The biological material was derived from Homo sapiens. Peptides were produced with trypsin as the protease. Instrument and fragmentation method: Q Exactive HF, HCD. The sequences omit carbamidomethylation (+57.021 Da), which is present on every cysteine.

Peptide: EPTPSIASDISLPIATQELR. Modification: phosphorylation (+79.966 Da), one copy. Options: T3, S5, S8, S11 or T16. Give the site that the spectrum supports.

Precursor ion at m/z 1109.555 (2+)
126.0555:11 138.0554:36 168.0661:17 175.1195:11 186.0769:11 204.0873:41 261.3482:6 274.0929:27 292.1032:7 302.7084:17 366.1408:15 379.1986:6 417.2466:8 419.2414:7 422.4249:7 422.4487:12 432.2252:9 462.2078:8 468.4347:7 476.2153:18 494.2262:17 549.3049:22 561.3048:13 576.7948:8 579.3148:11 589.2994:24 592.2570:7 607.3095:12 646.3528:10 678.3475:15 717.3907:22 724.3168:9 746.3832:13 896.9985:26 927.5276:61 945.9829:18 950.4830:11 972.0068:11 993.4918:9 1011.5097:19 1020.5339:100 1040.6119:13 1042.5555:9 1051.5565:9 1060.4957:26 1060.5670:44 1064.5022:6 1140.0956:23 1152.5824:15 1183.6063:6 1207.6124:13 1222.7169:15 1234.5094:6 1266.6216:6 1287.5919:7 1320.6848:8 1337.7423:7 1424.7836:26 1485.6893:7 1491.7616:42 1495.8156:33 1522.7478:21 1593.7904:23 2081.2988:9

It is S11, and not S8, that fits b10 at 1011.5097, y10 at 1207.6124 and y11 at 1320.6848. Supporting ion data: y6 at 717.3907, y8 at 927.5276 and y9 at 1040.6119. Fit: S11, not T16. Take b10 at 1011.5097, y13 at 1522.7478 and y14 at 1593.7904: this evidence fits S11 and not S5. The peptide is EPTPSIASDIS(ph)LPIATQELR; the site is S11.

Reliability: firm
Peaks accounted for: 175.1195 = y1; 417.2466 = y3; 646.3528 = y5; 717.3907 = y6; 927.5276 = y8; 1040.6119 = y9; 1207.6124 = y10; 1320.6848 = y11; 1522.7478 = y13; 1593.7904 = y14; 945.9829 = y17^2; 1011.5097 = b10; 1222.7169 = y11-H3PO4; 1337.7423 = y12-H3PO4; 1424.7836 = y13-H3PO4; 1495.8156 = y14-H3PO4; 896.9985 = y17-H3PO4^2; 494.2262 = b5-H2O; 607.3095 = b6-H2O; 678.3475 = b7-H2O; 993.4918 = b10-H2O; 1060.5670 = precursor-H3PO4^2